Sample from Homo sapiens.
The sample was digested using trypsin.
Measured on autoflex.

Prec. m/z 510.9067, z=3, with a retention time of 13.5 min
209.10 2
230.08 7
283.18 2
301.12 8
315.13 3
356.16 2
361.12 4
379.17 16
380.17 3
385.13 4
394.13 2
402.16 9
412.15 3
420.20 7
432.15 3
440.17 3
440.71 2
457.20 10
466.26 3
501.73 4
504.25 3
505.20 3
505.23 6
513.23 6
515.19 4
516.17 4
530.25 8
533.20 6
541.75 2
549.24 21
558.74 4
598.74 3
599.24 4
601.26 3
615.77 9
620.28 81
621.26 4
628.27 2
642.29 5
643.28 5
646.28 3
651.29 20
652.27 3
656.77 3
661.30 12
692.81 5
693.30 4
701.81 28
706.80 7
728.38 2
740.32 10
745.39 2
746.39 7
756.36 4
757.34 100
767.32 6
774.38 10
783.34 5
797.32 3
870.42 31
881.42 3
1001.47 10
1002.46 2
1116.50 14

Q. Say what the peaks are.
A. int. ND at 230.08 | b3-H2O at 283.18 | int. AND at 301.12 | int. AEN at 315.13 | int. NDM at 361.12 | y6++ at 379.17 | int. TAND at 402.16 | y3 at 420.20 | precursor-NH3+++ at 505.23 | b5-NH3 at 513.23 | b5 at 530.25 | y4 at 549.24 | y9++ at 558.74 | y10++ at 615.77 | y5 at 620.28 | y11-H2O++ at 642.29 | b6-H2O at 643.28 | y11++ at 651.29 | b6 at 661.30 | y12-H2O++ at 692.81 | y12-NH3++ at 693.30 | y12++ at 701.81 | y6-NH3 at 740.32 | a7 at 746.39 | b7-H2O at 756.36 | y6 at 757.34 | b7 at 774.38 | y7 at 870.42 | y8 at 1001.47 | y9 at 1116.50

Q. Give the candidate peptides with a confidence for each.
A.
1. KTANDMIHAENMR (confidence 99%)

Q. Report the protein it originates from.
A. Moesin (MSN, P26038), residues 538 to 550.